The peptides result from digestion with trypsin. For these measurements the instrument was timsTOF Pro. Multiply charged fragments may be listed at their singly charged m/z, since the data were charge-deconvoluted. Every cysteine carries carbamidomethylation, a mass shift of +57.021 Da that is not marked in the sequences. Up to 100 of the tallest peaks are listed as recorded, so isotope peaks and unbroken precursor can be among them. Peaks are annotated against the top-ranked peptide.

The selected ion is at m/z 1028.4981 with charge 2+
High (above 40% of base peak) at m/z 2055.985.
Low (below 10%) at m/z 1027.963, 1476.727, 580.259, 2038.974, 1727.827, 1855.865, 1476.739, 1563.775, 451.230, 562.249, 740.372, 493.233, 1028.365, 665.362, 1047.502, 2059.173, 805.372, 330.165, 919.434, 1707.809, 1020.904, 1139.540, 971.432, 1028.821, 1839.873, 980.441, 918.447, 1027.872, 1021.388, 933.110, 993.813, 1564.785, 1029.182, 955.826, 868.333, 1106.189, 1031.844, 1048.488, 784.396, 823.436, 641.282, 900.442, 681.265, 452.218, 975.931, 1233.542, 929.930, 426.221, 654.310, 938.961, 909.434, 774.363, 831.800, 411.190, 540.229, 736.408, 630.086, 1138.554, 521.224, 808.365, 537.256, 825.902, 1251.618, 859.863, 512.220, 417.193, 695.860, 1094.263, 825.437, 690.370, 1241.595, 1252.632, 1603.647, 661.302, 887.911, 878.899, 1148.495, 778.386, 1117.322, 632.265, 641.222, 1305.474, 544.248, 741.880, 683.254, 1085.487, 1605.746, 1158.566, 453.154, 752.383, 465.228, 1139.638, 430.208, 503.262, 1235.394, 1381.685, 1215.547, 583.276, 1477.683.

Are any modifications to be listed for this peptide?
Reportable modification: yes; hydroxyisobutyrylation on K14.

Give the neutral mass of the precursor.
Subtract 1.00728 from the m/z and multiply the result by 2: 2054.982 Da.

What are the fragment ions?
y3 at 451.23, y4 at 665.36, y5 at 736.41, y6 at 823.44, y10 at 1251.62, y12 at 1476.73, y13 at 1563.78, y15 at 1855.87, b3 at 330.17, b4 at 493.23, b5 at 580.26, b7 at 805.37, b8 at 918.45, b9 at 1047.50, b14 at 1605.75, y15-H2O²⁺ at 919.43, b5-H2O at 562.25, b8-H2O at 900.44, b11-H2O at 1215.55, precursor at 2055.99, int. PQLEDA at 654.31, y10+i at 1252.63, y13+i at 1564.79

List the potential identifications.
{"SIEYSPQLEDASAK[hydroxyisobutyryl]EFR": "very likely"}